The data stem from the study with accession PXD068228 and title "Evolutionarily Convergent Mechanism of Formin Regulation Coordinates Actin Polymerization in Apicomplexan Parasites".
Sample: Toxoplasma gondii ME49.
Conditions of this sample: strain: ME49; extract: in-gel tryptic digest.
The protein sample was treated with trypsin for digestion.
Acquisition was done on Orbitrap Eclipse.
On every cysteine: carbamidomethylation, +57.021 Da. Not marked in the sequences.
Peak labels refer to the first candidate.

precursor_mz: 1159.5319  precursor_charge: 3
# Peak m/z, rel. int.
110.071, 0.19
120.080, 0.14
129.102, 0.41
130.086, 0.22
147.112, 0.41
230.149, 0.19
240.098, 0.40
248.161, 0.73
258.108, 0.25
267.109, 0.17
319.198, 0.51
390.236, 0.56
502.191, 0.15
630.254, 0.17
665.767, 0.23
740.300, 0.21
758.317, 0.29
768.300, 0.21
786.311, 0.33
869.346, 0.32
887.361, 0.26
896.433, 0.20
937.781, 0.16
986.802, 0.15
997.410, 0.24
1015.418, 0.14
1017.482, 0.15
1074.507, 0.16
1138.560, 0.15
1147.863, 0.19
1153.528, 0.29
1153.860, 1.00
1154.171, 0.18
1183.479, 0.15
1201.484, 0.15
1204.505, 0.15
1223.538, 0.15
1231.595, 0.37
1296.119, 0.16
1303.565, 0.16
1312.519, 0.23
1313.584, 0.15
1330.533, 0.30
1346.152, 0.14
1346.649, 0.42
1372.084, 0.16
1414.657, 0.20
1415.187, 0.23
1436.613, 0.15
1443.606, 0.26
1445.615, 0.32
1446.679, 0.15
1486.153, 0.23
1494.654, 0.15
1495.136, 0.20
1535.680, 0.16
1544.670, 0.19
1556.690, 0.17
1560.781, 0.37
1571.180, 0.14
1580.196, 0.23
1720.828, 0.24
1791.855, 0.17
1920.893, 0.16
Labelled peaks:
* 1153.86 = p-17^3+
* 248.16 = y2
* 390.24 = y4
* 319.20 = y3
* 1346.65 = y25^2+ isotope
* 147.11 = y1
* 129.10 = y1-18
* 240.10 = b2-18
* 1231.60 = y23^2+
* 1560.78 = y15
* 786.31 = b6
* 869.35 = b7-18
* 1330.53 = b11
* 1153.53 = p-18^3+
* 758.32 = a6
* 1443.61 = b12
* 887.36 = b7
* 258.11 = b2
* 997.41 = b8-18
* 1720.83 = y16
* 1312.52 = b11-18
* 1486.15 = b26-17^2+
* 665.77 = b11^2+
* 130.09 = y1-17
* 768.30 = b6-18
* 1414.66 = y26^2+
* 896.43 = y17^2+
* 110.07 = Imm-H
* 230.15 = y2-18
* 1556.69 = b13
* 1791.86 = y17
* 267.11 = internal EH
* 1372.08 = b24-17^2+
* 1920.89 = y18
* 1535.68 = b27-17^2+
* 1017.48 = y19^2+
* 1183.48 = b10-18
* 1494.65 = b26^2+
* 1436.61 = b25-17^2+
* 1138.56 = y21^2+
* 502.19 = b4-18
* 1201.48 = b10
* 1346.15 = y25^2+
* 1015.42 = b8
* 120.08 = Imm-F
* 1571.18 = b28-17^2+
Peptide candidates:
- EQFDEHTQGEELLEACGGSEEIRDEVVAATK (prob. 99%)
PTMs: only the fixed ones; Elemental formula: C144H226N40O58S; Mass error: +1.5 ppm; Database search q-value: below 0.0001; Taxon: Toxoplasma gondii; Precursor neutral mass: 3475.574 Da; Order taken from the database: E1-Q2, F3-E5, G9-E10, G17-V26